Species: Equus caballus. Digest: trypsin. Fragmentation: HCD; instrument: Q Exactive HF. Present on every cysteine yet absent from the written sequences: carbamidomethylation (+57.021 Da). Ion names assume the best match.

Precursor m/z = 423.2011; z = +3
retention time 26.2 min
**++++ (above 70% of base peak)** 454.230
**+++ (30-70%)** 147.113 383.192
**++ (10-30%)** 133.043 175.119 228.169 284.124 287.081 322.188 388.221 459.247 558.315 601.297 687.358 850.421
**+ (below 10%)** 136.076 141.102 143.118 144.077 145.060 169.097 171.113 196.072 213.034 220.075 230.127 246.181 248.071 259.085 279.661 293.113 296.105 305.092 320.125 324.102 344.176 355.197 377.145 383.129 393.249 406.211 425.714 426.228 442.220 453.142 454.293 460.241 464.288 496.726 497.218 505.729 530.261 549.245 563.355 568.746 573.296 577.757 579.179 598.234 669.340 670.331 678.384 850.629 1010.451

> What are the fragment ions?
{"y1+": 175.119, "y2+": 322.188, "y3+": 459.247, "y3++": 230.127, "y4+": 558.315, "y4++": 279.661, "y5+": 687.358, "y6+": 850.421, "y6++": 425.714, "y7+": 1010.451, "y7++": 505.729, "y8++": 549.245, "y9++": 577.757, "b2+": 171.113, "y3-NH3+": 442.220, "y5-NH3+": 670.331, "y7-H2O++": 496.726, "y7-NH3++": 497.218, "y9-H2O++": 568.746, "a2+": 143.118, "GSC-H2O internal": 287.081, "GSC internal": 305.092, "CYE internal": 453.142, "imm(C(cam))": 133.043, "imm(Y)": 136.076}

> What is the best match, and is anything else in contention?
LGSCYEVHFR (almost certain, 99%)

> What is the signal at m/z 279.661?
m/z 279.661 is y4++: the last 4 residues (VHFR), charge 2+.

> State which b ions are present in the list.
b2.

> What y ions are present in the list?
y1, y2, y3, y4, y5, y6, y7, y8 and y9.

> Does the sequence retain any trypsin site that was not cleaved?
Missed cleavages: none.